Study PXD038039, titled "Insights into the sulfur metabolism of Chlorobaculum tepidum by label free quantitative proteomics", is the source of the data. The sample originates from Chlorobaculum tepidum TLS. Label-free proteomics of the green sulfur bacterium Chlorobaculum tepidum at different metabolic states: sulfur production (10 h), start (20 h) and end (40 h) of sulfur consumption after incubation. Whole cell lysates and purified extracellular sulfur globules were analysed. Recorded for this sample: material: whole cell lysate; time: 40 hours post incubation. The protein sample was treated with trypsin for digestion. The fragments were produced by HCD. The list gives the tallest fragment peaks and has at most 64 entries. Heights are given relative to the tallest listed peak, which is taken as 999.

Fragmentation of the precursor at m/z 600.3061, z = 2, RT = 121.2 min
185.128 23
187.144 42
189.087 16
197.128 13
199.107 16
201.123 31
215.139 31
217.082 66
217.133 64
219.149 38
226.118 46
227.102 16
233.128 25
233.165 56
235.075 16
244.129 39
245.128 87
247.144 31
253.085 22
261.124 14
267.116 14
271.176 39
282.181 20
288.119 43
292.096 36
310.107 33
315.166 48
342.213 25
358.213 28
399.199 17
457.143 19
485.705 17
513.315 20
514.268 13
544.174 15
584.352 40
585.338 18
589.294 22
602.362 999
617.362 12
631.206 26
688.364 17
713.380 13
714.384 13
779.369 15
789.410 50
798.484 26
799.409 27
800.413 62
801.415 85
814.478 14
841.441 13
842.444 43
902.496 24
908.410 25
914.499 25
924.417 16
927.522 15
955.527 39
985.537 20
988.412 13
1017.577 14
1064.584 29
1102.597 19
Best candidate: TDAISYFINR
Assignment confidence: fairly high, 90%
PTMs: none; Molecular formula: C54H82N14O17; Monoisotopic mass: 1198.5982 Da; Explained intensity: 5%; Cleavages seen: 3 of 9; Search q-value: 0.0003; Order not shown by the fragments: T1-D2, S5-R10
Fragment assignments: a(2) 189.09 | b(2) 217.08 | b(3) 288.12 | y(6) 799.41